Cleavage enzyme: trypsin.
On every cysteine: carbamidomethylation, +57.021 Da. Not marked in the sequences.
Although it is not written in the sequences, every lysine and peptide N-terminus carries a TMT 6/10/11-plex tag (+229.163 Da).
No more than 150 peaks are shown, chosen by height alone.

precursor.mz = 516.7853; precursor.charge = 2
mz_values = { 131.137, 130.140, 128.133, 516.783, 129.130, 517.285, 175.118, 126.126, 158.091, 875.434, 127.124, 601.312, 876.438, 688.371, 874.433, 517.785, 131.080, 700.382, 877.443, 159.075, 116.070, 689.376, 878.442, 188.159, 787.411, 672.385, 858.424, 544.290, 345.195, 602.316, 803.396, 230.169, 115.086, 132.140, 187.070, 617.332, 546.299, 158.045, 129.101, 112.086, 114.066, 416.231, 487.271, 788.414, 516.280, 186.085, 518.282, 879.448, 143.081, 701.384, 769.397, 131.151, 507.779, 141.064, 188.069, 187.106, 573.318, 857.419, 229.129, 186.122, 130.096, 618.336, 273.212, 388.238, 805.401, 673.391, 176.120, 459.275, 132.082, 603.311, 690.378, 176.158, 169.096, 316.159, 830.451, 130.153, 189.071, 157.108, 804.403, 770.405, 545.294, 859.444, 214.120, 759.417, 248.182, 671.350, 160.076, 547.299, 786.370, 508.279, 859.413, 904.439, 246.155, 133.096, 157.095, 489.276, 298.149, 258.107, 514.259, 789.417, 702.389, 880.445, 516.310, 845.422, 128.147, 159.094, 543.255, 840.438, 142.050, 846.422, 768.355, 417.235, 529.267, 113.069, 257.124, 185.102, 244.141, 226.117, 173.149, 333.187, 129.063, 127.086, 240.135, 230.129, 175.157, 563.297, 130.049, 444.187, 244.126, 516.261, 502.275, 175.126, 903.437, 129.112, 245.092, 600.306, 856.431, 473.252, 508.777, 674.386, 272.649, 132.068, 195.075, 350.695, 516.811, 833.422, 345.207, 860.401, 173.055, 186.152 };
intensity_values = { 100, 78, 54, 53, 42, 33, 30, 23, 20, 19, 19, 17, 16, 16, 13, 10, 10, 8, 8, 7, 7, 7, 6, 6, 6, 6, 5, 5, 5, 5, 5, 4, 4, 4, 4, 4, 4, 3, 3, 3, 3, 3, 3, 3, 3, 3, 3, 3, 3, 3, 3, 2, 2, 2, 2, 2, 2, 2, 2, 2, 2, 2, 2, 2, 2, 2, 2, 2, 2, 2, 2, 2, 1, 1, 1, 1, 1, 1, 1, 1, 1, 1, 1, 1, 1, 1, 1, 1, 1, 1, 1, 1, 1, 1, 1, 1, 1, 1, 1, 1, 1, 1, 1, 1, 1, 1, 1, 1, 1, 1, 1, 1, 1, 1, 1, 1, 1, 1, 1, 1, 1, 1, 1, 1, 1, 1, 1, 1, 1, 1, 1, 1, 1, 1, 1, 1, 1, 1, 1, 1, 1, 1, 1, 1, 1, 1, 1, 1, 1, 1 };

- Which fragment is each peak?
  - 112.086: immonium R-NH3
- 115.086: int. AA-CO
- 126.126: reporter ion
- 127.124: reporter ion
- 128.133: reporter ion
- 129.101: int. GV-CO
- 129.112: immonium R
- 129.130: reporter ion
- 130.140: reporter ion
- 131.080: int. SA-CO
- 131.137: reporter ion
- 131.151: reporter ion
- 141.064: int. SA-H2O
- 143.081: int. AA
- 157.095: int. GV
- 157.108: y1-H2O
- 158.091: y1-NH3
- 159.075: int. SA
- 159.094: y1-NH3 isotope
- 169.096: int. VS-H2O
- 175.118: y1
- 176.120: y1 isotope
- 186.085: int. AGG
- 187.106: int. VS
- 214.120: int. GGV
- 226.117: int. GVS-H2O
- 229.129: y2-NH3
- 230.169: intact tag
- 244.126: int. GVS
- 246.155: y2
- 257.124: int. AAGG
- 316.159: y3-NH3
- 333.187: y3
- 345.195: b1
- 388.238: a2
- 416.231: b2
- 417.235: b2 isotope
- 459.275: a3
- 487.271: b3
- 489.276: y5
- 507.779: precursor-H2O++
- 508.279: precursor-H2O++ isotope
- 508.777: precursor-H2O++ 2nd isotope
- 516.783: precursor++
- 517.285: precursor++ isotope
- 517.785: precursor++ 2nd isotope
- 518.282: precursor++ 3rd isotope
- 529.267: y6-NH3
- 544.290: b4
- 545.294: b4 isotope
- 546.299: y6
- 547.299: y6 isotope
- 573.318: a5
- 600.306: y7-NH3
- 601.312: b5
- 602.316: b5 isotope
- 617.332: y7
- 618.336: y7 isotope
- 671.350: y8-NH3
- 672.385: a6
- 673.391: a6 isotope
- 688.371: y8
- 689.376: y8 isotope
- 690.378: y8 2nd isotope
- 700.382: b6
- 701.384: b6 isotope
- 702.389: b6 2nd isotope
- 759.417: a7
- 769.397: b7-H2O
- 770.405: b7-H2O isotope
- 787.411: b7
- 788.414: b7 isotope
- 789.417: b7 2nd isotope
- 840.438: b8-H2O

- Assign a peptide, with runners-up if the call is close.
  DAAGGVSAR
Certainty: 99%

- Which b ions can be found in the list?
  b1, b2, b3, b4, b5, b6 and b7.

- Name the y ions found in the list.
  y1, y2, y3, y5, y6, y7 and y8.

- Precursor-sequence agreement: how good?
  By calculation the m/z is 516.7854, which means an error of -0.2 ppm.